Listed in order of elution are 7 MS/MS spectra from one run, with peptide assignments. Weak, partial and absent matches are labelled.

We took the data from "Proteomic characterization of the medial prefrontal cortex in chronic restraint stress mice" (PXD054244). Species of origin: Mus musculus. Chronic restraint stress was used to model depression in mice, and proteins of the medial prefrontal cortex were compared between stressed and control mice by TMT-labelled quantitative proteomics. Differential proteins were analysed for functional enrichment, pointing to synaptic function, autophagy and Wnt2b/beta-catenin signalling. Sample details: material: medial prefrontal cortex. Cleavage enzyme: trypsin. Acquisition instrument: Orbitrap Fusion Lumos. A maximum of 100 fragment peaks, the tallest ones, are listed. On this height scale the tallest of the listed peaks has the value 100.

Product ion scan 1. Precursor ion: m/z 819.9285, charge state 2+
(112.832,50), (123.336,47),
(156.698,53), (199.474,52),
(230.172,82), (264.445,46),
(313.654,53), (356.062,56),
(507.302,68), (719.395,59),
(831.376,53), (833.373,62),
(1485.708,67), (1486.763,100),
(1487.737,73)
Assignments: none made
Proposed peptide: no peptide assigned

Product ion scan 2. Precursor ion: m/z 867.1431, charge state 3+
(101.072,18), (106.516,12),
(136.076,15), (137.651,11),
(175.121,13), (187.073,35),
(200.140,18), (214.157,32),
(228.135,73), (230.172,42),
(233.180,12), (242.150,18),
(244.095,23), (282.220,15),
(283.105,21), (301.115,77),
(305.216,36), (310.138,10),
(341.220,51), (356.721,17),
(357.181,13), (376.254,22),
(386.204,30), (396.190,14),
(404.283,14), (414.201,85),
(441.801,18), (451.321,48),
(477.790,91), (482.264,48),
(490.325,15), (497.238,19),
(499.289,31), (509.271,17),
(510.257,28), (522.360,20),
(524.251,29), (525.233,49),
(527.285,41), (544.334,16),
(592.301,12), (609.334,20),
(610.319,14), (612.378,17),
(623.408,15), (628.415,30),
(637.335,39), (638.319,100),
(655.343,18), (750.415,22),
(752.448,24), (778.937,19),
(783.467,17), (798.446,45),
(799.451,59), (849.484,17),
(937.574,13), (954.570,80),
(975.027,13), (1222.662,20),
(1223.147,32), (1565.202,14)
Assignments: 451.321 = y1 | 522.360 = y2 | 623.408 = y3 | 752.448 = y4 | 376.254 = b1 | 954.570 = b6 | 477.790 = b6++ | 628.415 = b3-NH3 | 101.072 = Imm-Q | 136.076 = Imm-Y | 305.216 = tag ion
Proposed peptide: [TMTpro]-ALRPPDPQAAFSYEETAK[TMTpro]
Certainty: 0.90
Alternatives: nothing close

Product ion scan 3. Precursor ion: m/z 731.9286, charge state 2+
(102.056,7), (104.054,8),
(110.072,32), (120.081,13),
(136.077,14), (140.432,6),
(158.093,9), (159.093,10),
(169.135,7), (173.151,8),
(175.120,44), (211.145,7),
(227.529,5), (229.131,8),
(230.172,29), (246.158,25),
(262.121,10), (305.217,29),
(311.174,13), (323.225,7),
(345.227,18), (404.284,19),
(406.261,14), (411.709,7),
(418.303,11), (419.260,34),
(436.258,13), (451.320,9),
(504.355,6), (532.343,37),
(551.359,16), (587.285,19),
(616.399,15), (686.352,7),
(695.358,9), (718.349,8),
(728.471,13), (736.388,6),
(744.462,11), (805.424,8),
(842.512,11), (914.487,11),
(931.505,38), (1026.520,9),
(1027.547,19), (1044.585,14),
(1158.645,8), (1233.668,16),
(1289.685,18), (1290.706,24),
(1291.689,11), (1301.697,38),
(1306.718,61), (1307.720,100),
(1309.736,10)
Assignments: 175.120 = y1 | 246.158 = y2 | 345.227 = y3 | 311.174 = y5++ | 931.505 = y8 | 1044.585 = y9 | 419.260 = b1 | 532.343 = b2 | 728.471 = b4 | 842.512 = b5 | 158.093 = y1-NH3 | 229.131 = y2-NH3 | 914.487 = y8-NH3 | 504.355 = a2 | 587.285 = int. PVNFE | 686.352 = int. PVNFEV | 102.056 = Imm-E | 120.081 = Imm-F | 305.217 = tag ion
Proposed peptide: [TMTpro]-NLPVNFEVAR
Certainty: 0.85
Alternatives: nothing close

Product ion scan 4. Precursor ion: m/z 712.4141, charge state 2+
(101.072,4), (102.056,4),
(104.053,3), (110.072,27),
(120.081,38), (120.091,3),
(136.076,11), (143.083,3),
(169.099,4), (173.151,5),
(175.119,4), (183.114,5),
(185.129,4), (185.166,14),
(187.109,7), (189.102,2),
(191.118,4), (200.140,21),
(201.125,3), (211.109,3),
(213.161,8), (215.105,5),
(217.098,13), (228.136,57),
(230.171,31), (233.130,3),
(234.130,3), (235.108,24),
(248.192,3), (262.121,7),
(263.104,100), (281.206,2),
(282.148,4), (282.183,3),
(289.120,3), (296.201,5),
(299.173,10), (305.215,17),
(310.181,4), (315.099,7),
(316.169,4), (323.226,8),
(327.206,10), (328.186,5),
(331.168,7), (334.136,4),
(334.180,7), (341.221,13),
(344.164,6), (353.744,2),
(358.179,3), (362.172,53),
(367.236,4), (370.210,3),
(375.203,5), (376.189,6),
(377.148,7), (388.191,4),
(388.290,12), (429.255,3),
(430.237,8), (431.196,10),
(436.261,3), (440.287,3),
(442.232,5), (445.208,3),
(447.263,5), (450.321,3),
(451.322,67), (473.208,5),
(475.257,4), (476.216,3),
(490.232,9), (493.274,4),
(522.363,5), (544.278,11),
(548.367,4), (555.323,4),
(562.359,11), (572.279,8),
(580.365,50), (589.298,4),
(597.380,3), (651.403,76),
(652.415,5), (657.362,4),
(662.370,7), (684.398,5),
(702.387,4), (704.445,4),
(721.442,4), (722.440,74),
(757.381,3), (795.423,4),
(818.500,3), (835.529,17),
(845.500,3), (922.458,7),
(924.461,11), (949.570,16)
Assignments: none made
Proposed peptide: no reliable match

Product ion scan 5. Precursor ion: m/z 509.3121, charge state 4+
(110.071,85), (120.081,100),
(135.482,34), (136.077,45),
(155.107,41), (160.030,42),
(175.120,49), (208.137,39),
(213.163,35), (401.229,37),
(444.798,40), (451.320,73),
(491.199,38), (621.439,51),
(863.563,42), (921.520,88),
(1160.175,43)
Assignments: none made
Proposed peptide: none found

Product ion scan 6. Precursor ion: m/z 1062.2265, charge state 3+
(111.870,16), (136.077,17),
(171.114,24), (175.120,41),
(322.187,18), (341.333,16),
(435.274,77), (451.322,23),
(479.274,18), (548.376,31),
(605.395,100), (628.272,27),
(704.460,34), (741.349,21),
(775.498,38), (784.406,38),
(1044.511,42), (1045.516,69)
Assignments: none made
Proposed peptide: unidentified

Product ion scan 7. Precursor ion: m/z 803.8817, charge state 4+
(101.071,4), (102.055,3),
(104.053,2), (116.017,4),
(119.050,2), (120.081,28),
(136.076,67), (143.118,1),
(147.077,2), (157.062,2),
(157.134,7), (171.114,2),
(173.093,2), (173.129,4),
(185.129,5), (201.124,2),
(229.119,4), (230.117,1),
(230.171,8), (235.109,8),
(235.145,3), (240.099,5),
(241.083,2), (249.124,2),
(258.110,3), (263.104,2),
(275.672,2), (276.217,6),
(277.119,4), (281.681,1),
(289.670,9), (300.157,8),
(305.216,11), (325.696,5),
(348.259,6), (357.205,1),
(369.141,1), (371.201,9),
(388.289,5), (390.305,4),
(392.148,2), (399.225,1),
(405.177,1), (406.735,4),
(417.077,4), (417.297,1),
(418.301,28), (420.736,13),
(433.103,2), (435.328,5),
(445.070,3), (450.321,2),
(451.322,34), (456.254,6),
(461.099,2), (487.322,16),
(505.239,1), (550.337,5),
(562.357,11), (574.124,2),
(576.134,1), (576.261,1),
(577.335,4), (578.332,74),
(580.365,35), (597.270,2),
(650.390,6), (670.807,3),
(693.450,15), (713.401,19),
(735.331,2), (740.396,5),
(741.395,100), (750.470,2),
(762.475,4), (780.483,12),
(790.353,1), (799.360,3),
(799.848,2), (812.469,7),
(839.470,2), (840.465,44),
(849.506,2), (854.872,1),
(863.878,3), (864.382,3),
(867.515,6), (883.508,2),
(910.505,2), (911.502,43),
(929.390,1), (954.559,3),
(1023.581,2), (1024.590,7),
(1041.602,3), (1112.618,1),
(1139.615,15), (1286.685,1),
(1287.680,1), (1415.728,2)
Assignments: none made
Proposed peptide: not identified